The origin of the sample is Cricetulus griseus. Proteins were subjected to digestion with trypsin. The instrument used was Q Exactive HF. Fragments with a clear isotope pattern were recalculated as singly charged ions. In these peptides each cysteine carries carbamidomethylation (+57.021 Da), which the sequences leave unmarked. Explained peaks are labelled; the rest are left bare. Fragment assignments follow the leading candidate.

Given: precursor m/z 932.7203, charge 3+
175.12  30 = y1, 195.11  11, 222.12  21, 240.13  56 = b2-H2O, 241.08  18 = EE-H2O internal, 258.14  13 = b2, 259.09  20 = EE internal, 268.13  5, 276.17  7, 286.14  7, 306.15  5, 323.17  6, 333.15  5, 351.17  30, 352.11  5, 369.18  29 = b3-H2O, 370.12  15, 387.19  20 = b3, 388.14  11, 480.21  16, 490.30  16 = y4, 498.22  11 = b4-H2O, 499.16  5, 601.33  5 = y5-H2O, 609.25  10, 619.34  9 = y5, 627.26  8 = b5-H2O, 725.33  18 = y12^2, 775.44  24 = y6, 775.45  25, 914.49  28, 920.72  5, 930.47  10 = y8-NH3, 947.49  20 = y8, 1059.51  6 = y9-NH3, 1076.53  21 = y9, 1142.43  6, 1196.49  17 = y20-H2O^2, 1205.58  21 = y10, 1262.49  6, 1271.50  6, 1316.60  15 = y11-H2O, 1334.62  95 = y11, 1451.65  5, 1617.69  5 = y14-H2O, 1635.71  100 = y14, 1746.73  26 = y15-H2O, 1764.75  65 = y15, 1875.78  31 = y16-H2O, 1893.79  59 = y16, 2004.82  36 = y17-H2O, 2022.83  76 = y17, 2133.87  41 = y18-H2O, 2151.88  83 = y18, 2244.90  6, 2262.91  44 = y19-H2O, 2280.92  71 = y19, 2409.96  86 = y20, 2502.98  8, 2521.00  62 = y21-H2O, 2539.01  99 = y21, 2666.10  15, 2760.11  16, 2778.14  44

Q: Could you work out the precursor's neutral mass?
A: 2795.139 Da, obtained as 3 × (m/z − 1.00728).

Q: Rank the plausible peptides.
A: EKEEEEEEEGEDEEEGDRETTIR (confidence 0.99)